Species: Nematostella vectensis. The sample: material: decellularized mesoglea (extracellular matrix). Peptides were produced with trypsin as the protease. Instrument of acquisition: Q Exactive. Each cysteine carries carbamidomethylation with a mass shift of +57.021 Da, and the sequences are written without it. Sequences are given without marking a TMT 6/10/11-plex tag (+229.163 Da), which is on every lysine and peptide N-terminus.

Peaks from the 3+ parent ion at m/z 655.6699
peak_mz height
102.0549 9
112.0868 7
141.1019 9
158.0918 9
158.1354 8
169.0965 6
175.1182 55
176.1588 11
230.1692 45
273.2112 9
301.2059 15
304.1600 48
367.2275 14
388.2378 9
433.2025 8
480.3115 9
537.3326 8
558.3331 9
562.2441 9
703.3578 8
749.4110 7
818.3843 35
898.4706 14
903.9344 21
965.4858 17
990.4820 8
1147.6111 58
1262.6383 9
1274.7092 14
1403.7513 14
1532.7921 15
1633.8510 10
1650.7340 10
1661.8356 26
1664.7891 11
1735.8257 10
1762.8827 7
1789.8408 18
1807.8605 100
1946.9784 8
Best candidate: ASWEDVKEEEER (firm)
Molecular formula: C79[13C]8H135N19[15N]2O30 | Bonds covered: 9 of 11 | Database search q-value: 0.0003 | Protein's organism: Nematostella vectensis | Neutral mass: 1963.988 Da
Peaks accounted for: 102.0549: E immonium, 112.0868: R-NH3 immonium, 158.0918: y1-NH3, 175.1182: y1, 230.1692: intact tag, 273.2112: a1, 301.2059: b1, 304.1600: y2, 388.2378: b2, 433.2025: y3, 562.2441: y4, 703.3578: b4, 818.3843: b5, 1147.6111: y7, 1262.6383: y8, 1274.7092: b7, 1403.7513: b8, 1532.7921: b9, 1633.8510: a10, 1661.8356: b10, 1664.7891: y11